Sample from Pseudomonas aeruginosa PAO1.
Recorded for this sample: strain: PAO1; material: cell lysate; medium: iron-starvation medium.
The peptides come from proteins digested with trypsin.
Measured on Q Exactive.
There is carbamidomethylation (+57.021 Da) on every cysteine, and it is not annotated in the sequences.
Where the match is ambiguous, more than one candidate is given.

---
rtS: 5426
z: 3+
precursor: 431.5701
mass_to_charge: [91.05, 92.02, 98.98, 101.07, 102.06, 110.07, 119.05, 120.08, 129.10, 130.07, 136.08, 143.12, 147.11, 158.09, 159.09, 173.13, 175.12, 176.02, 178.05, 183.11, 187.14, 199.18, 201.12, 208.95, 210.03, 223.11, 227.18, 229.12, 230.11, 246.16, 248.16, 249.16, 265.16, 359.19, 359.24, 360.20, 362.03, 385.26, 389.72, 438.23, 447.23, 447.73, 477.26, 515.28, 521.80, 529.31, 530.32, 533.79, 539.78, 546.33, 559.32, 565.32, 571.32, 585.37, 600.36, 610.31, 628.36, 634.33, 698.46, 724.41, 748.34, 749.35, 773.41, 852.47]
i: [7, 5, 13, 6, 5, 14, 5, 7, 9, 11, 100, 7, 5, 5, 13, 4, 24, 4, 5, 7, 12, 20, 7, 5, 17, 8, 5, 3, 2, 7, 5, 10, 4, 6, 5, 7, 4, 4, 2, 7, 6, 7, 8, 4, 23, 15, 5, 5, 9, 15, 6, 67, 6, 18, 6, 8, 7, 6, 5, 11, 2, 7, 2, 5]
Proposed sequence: YSLRVDEALAR [very strong]
Modifications: none
Elemental formula: C56H93N17O18
Theoretical neutral mass: 1291.6884 Da
Explained intensity: 39%
Backbone bonds with an ion: 7 of 10
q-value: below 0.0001
Source protein: PvdL (pvdL, Q9I157)
Residues: 898-908
Organism: Pseudomonas aeruginosa
Order taken from the database: L3-R4, V5-D6, E7-A8
Peak identities: 175.12 [y1]; 246.16 [y2]; 359.24 [y3]; 559.32 [y5]; 773.41 [y7]; 521.80 [y9 2+]; 565.32 [y10 2+]; 158.09 [y1-NH3]; 223.11 [a2]; 102.06 [immonium E]; 136.08 [immonium Y]